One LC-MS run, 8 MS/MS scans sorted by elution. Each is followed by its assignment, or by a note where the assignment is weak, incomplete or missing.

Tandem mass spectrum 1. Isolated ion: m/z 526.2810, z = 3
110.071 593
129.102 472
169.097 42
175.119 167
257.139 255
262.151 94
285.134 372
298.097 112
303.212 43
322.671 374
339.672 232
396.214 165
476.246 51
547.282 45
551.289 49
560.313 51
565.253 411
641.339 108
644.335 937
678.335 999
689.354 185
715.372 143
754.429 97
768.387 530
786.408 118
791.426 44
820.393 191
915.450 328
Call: HC[Carbamidomethyl]PAVLIAAPASGQGK
Conf.: very strong
Fragment assignments:
110.071 593 imm H
129.102 472 y1-H2O
169.097 42 internal PA
175.119 167 ?
257.139 255 ?
262.151 94 ?
285.134 372 ?
298.097 112 b2
303.212 43 ?
322.671 374 y7 2+
339.672 232 b6 2+
396.214 165 b7 2+
476.246 51 y5
547.282 45 y6
551.289 49 ?
560.313 51 ?
565.253 411 b5
641.339 108 ?
644.335 937 y7
678.335 999 b6
689.354 185 ?
715.372 143 y8
754.429 97 ?
768.387 530 ?
786.408 118 y9
791.426 44 b7
820.393 191 ?
915.450 328 ?
Apparently also in the isolation window: KLC[Carbamidomethyl]APALMEQEKR, charge 3, m/z 525.28; its peaks: y1 at 175.119; y2 at 303.212; y4 at 560.313; b6 at 641.339; y5 at 689.354; b7 at 754.429; y6 at 820.393

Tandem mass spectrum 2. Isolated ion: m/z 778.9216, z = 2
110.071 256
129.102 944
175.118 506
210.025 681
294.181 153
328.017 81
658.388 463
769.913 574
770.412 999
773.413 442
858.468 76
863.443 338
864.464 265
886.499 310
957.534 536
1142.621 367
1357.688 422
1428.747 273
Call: KATNGQALDLAAVER
Conf.: very strong
Fragment assignments:
110.071 256 ?
129.102 944 ?
175.118 506 y1
210.025 681 ?
294.181 153 ?
328.017 81 ?
658.388 463 y6
769.913 574 prec-H2O 2+
770.412 999 prec-NH3 2+
773.413 442 y7
858.468 76 ?
863.443 338 ?
864.464 265 ?
886.499 310 y8
957.534 536 y9
1142.621 367 y11
1357.688 422 y13
1428.747 273 y14

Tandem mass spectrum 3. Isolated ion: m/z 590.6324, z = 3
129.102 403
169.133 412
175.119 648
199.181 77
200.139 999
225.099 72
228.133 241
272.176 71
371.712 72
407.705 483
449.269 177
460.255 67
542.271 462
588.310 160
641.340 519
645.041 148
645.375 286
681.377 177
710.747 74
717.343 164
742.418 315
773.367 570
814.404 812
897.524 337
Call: SHAFVVVDTPEQAVDR
Conf.: very strong
Fragment assignments:
129.102 403 ?
169.133 412 ?
175.119 648 y1
199.181 77 ?
200.139 999 ?
225.099 72 b2
228.133 241 ?
272.176 71 ?
371.712 72 ?
407.705 483 y7 2+
449.269 177 ?
460.255 67 y4
542.271 462 b5
588.310 160 y5
641.340 519 b6
645.041 148 ?
645.375 286 ?
681.377 177 ?
710.747 74 ?
717.343 164 ?
742.418 315 ?
773.367 570 ?
814.404 812 y7
897.524 337 ?

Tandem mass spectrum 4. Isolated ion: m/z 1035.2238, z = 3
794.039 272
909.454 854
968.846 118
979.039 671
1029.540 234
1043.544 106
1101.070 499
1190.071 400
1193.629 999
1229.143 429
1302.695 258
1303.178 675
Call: SLVSLFAGKDEPAAAPVAPAAEKPAAERSPR
Conf.: weak
Fragment assignments:
794.039 272 ?
909.454 854 ?
968.846 118 ?
979.039 671 y20 2+
1029.540 234 prec-NH3 3+
1043.544 106 y21 2+
1101.070 499 y22 2+
1190.071 400 ?
1193.629 999 y24 2+
1229.143 429 y25 2+
1302.695 258 y26 2+
1303.178 675 ?

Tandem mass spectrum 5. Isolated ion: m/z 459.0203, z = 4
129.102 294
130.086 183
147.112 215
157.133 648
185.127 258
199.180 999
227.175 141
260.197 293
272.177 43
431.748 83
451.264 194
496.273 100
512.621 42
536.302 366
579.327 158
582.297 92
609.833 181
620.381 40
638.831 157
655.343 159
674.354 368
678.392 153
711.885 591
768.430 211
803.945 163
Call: LIALIVRGDHELNEIK
Conf.: strong
Fragment assignments:
129.102 294 y1-H2O
130.086 183 y1-NH3
147.112 215 y1
157.133 648 internal IA-CO
185.127 258 internal IA
199.180 999 a2
227.175 141 b2
260.197 293 y2
272.177 43 ?
431.748 83 ?
451.264 194 ?
496.273 100 ?
512.621 42 y13 3+
536.302 366 y14 3+
579.327 158 ?
582.297 92 ?
609.833 181 ?
620.381 40 ?
638.831 157 ?
655.343 159 y11 2+
674.354 368 ?
678.392 153 ?
711.885 591 y12 2+
768.430 211 y13 2+
803.945 163 y14 2+

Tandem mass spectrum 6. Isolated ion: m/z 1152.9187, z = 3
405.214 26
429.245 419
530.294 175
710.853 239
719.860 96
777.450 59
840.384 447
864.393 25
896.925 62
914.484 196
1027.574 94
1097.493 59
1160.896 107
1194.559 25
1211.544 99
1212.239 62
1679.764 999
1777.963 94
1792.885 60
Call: YLQADFDKVSIASLLLPSGMNGDEDLNQKFK
Conf.: weak
Fragment assignments:
405.214 26 b3
429.245 419 ?
530.294 175 ?
710.853 239 b13-H2O 2+
719.860 96 b13 2+
777.450 59 y6
840.384 447 y15 2+
864.393 25 ?
896.925 62 y16 2+
914.484 196 ?
1027.574 94 ?
1097.493 59 ?
1160.896 107 ?
1194.559 25 ?
1211.544 99 ?
1212.239 62 ?
1679.764 999 y15
1777.963 94 b16
1792.885 60 ?

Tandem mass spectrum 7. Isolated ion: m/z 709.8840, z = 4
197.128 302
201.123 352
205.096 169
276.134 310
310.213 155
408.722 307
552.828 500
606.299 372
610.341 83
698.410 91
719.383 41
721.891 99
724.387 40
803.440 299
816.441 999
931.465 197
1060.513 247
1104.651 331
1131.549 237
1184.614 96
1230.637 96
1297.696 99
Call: DLDKLLAQETGLPVIVAEDPLTC[Carbamidomethyl]VAR
Conf.: strong
Fragment assignments:
197.128 302 internal PV
201.123 352 a2
205.096 169 ?
276.134 310 ?
310.213 155 internal LPV
408.722 307 y7 2+
552.828 500 ?
606.299 372 y5
610.341 83 ?
698.410 91 b6
719.383 41 y6
721.891 99 y13 2+
724.387 40 ?
803.440 299 ?
816.441 999 y7
931.465 197 y8
1060.513 247 y9
1104.651 331 ?
1131.549 237 y10
1184.614 96 b11
1230.637 96 y11
1297.696 99 b12

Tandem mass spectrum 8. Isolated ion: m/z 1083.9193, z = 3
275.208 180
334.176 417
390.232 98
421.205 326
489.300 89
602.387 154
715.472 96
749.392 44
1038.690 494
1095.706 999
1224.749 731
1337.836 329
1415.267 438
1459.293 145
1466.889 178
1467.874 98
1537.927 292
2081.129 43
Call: GYLSPYFVNKPDTMVAELEGPLLLLVDKK
Conf.: very strong
Fragment assignments:
275.208 180 y2
334.176 417 b3
390.232 98 y3
421.205 326 b4
489.300 89 y4
602.387 154 y5
715.472 96 y6
749.392 44 internal PYFVNK
1038.690 494 y9
1095.706 999 y10
1224.749 731 y11
1337.836 329 y12
1415.267 438 y25 2+
1459.293 145 ?
1466.889 178 y13
1467.874 98 ?
1537.927 292 y14
2081.129 43 y19

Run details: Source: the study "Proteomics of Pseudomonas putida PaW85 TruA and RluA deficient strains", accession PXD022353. Species sampled: Pseudomonas putida KT2440. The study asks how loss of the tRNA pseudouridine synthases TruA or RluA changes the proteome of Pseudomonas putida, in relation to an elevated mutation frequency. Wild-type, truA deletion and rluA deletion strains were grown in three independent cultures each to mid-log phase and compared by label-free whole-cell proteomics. The sample: strain: PaW85 (KT2440 isogenic); material: whole cells; genotype: truA deletion; medium: M9 glucose + casamino acids; time: mid-log phase. Digestion of the proteins employed trypsin. MS used: LTQ Orbitrap XL.